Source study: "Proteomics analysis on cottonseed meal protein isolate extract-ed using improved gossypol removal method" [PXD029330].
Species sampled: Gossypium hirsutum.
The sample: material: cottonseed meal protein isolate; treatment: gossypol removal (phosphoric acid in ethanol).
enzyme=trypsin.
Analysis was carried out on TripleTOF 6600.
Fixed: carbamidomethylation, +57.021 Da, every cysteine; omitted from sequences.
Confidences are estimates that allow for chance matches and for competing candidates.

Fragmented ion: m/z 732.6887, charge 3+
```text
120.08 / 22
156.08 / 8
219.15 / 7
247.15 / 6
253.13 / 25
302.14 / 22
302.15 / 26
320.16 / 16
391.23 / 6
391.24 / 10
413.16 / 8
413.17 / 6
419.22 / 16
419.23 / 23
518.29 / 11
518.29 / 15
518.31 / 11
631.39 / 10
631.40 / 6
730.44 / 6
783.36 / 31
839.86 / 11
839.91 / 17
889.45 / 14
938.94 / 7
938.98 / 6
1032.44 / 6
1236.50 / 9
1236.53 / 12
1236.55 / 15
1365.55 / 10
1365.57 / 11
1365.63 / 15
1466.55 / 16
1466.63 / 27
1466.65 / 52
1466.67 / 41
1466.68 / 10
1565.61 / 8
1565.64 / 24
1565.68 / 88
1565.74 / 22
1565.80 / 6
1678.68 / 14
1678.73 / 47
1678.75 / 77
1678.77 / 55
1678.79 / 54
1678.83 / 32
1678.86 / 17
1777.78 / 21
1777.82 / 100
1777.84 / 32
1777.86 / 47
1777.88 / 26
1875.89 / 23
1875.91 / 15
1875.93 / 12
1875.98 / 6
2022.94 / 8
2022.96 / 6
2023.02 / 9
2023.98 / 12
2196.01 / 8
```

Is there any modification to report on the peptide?
No, none.

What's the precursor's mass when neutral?
Applying (m/z − 1.00728) × 3 yields 2195.044 Da.

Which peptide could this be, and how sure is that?
ATFVVLVTEGNGHVEMVCPH, 99%

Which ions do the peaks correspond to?
120.08 [imm F], 156.08 [y1], 253.13 [y2], 302.14 [b3-H2O], 320.16 [b3], 391.23 [a4], 413.16 [y3], 419.23 [b4], 518.29 [b5], 631.39 [b6], 730.44 [b7], 783.36 [y14 2+], 938.94 [y17 2+], 1236.53 [y11], 1365.57 [y12], 1466.63 [y13], 1565.68 [y14], 1678.77 [y15], 1777.84 [y16], 2022.96 [b19-H2O], 2023.98 [y18]

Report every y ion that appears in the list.
y1, y2, y3, y11, y12, y13, y14, y15, y16, y17 and y18.

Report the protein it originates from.
Vicilin GC72-A (P09799), residues 441 to 460 (shared; other genes: 2).

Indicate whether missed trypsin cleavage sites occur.
It has none.

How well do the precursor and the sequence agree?
m/z calculated: 732.6907. Resulting error: -2.8 ppm.